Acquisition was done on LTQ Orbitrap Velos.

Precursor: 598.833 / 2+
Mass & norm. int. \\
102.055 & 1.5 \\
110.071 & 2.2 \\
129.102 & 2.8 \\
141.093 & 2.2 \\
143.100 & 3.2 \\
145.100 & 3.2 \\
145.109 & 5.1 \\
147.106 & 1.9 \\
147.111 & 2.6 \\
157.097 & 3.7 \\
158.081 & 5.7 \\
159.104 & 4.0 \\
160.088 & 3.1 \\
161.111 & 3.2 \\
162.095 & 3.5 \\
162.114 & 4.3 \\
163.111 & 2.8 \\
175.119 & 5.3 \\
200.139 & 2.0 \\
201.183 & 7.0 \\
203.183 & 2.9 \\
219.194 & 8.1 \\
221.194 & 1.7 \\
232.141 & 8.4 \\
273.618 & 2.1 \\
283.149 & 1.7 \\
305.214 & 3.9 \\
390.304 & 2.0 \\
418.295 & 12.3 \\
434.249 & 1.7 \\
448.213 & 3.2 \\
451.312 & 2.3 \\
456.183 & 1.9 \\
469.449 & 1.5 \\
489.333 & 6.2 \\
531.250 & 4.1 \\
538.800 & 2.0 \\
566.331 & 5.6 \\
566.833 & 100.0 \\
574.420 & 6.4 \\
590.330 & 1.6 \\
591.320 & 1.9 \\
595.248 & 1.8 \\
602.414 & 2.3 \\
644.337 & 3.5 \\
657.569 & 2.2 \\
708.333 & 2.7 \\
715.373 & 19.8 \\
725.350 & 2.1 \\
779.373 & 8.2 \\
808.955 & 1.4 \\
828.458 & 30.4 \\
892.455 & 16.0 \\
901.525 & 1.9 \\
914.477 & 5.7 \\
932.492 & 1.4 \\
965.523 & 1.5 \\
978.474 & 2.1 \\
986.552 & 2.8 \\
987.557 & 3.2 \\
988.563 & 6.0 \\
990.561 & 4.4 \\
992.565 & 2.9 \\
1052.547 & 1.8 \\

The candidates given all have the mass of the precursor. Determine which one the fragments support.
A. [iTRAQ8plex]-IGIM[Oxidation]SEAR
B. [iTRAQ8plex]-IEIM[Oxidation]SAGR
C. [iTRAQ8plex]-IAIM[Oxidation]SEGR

Answer: C, [iTRAQ8plex]-IAIM[Oxidation]SEGR. b and y ions matched: 3 for A, 5 for B and 10 for C.

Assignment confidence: firm, 99%
Annotated peaks:
| m/z | ion |
|---|---|
| 102.055 | imm. E |
| 175.119 | y1 |
| 232.141 | y2 |
| 305.214 | intact tag |
| 390.304 | a1 |
| 418.295 | b1 |
| 448.213 | y4 |
| 489.333 | b2 |
| 531.250 | y5-CH4SO |
| 566.833 | precursor-CH4SO++ |
| 574.420 | a3 |
| 595.248 | y5 |
| 602.414 | b3 |
| 644.337 | y6-CH4SO |
| 708.333 | y6 |
| 715.373 | y7-CH4SO |
| 779.373 | y7 |
| 901.525 | b6-CH4SO |
| 965.523 | b6 |